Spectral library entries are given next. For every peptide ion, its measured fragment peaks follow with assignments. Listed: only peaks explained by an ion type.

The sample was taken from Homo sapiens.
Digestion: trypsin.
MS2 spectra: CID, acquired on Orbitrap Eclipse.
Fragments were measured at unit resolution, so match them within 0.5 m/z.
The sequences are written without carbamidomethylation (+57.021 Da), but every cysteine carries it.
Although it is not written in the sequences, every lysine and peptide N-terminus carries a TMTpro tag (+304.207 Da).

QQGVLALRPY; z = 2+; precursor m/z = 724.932
1154.73(489) = b8-NH3 isotope
1153.68(671) = b8-NH3
1016.61(1487) = y9
1014.69(865) = b7
902.50(527) = b6 isotope
901.53(1198) = b6
888.60(1009) = y8
830.47(1524) = b5
732.51(478) = y6
619.36(887) = y5
618.44(531) = b3
586.07(9999) = b8++
562.36(549) = b2 isotope
561.36(1105) = b2
548.33(575) = y4
435.20(509) = y3
433.26(1349) = b1
Match probability: 99%

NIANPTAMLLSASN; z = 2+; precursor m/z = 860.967
1431.81(2075) = b11 isotope
1430.89(2260) = b11
1343.82(9999) = b10
1230.69(4120) = b9
1119.54(2485) = y11 isotope
1118.59(5802) = y11
1117.63(5437) = b8
1005.52(2886) = y10 isotope
1004.54(4379) = y10
986.55(5913) = b7
852.02(2517) = precursor-H2O++
786.61(3740) = a5
736.42(2487) = y7 isotope
735.38(4020) = y7
605.43(1788) = y6 isotope
604.40(4239) = y6
603.47(4587) = b3
532.37(1668) = b2
491.23(2281) = y5
473.27(1327) = y5-H2O
378.20(3865) = y4
360.17(1426) = y4-H2O
Match probability: 99%

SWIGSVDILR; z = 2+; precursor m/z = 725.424
1275.75(1174) = b9
1162.58(1268) = b8
1058.60(1691) = y9
1050.59(5815) = b7 isotope
1049.56(9999) = b7
934.60(1543) = b6
872.55(2031) = y8
835.44(1130) = b5
759.44(2961) = y7
749.40(898) = b4 isotope
748.36(1495) = b4
716.91(3432) = precursor-H2O++
691.42(2619) = b3
663.49(1338) = a3
578.30(2580) = b2
550.34(846) = a2
516.36(1121) = y4
402.20(1266) = y3 isotope
401.31(6122) = y3
392.24(1462) = b1
Match probability: 99%